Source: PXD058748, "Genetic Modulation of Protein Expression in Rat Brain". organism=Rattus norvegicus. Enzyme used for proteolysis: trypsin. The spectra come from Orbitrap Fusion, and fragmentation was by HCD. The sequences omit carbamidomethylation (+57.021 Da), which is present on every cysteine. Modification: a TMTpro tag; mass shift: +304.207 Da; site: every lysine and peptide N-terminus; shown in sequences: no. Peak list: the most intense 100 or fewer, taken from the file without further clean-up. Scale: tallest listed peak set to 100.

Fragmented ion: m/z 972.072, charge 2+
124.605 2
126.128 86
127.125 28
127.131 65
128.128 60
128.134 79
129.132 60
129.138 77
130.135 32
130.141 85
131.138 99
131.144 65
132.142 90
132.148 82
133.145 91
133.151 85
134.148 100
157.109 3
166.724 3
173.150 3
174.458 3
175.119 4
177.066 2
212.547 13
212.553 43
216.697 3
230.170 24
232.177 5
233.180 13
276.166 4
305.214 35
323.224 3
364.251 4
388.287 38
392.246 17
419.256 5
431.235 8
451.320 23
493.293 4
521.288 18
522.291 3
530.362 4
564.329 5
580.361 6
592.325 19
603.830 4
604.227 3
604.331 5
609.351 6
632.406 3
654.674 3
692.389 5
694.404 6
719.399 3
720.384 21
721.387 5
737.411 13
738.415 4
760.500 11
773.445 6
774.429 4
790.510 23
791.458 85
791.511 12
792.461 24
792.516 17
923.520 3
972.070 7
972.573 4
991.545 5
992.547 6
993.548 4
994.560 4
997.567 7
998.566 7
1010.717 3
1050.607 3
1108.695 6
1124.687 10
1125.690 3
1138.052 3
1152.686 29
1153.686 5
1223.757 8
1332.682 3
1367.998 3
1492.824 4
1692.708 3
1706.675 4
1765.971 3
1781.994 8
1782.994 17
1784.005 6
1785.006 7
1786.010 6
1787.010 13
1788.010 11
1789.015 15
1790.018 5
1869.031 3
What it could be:
1. SEAQKPNEK (near certain)
Modified residues: only the fixed ones
Cleavages seen: 8 of 8
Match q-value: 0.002
Protein's organism: Rattus norvegicus
Neutral mass: 1942.129 Da
Ion assignments: 451.320 is y1; 580.361 is y2; 694.404 is y3; 791.458 is y4; 1223.757 is y5; 392.246 is b1; 521.288 is b2; 592.325 is b3; 720.384 is b4; 1152.686 is b5; 1492.824 is b8; 773.445 is y4-18; 774.429 is y4-17; 364.251 is a1; 493.293 is a2; 564.329 is a3; 692.389 is a4; 1124.687 is a5; 972.070 is p(2+); 632.406 is int AQK; 305.214 is tag ion; 126.128 is reporter; 127.125 is reporter; 127.131 is reporter; 128.128 is reporter; 128.134 is reporter; 129.132 is reporter; 129.138 is reporter; 130.135 is reporter; 130.141 is reporter; 131.138 is reporter; 131.144 is reporter; 132.142 is reporter; 132.148 is reporter; 133.145 is reporter; 133.151 is reporter; 134.148 is reporter; 522.291 is b2+i; 721.387 is b4+i; 792.461 is y4+i; 972.573 is p(2+)+i; 1125.690 is a5+i; 1153.686 is b5+i